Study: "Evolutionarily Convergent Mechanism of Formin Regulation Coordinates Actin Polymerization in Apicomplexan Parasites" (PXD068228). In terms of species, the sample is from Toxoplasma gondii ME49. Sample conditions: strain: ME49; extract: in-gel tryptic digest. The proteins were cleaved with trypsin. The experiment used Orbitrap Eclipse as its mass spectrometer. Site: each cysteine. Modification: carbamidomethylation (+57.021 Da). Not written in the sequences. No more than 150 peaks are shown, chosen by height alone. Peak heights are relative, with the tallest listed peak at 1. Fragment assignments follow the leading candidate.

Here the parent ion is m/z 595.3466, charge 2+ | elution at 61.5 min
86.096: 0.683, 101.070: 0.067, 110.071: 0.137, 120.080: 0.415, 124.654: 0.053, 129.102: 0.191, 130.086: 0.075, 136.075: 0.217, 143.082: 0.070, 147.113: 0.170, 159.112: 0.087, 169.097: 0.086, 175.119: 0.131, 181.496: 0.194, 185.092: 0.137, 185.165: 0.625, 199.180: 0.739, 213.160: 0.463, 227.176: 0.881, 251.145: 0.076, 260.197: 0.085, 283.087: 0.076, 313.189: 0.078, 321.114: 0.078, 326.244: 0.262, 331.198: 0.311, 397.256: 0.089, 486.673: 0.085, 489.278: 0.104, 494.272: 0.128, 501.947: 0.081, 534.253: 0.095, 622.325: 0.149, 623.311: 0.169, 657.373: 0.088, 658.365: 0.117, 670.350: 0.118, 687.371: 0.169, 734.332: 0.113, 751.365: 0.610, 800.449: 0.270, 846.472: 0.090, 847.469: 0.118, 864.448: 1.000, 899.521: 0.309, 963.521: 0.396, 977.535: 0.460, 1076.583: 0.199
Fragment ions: 864.448 -> y7, 227.176 -> b2, 199.180 -> a2, 86.096 -> immonium L/I, 185.165 -> int. LV-CO, 751.365 -> y6, 213.160 -> int. LV, 963.521 -> y8, 899.521 -> y8-CH4SO, 800.449 -> y7-CH4SO, 326.244 -> b3, 129.102 -> y1-H2O, 147.113 -> y1, 623.311 -> y5, 687.371 -> y6-CH4SO, 260.197 -> y2, 130.086 -> y1-NH3, 101.070 -> immonium Q
Top candidate: LLVLQESM(ox)IK (high, 99%)
PTMs: oxidation on M8
Formula: C53H96N12O16S
Monoisotopic mass: 1188.6788 Da
Mass error: -0.1 ppm
Backbone bonds with an ion: 6 of 9
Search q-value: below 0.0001
From protein: AP2 domain transcription factor AP2X-7 (AP2X7, S8GDK2)
Protein positions: 226-235
Taxon: Toxoplasma gondii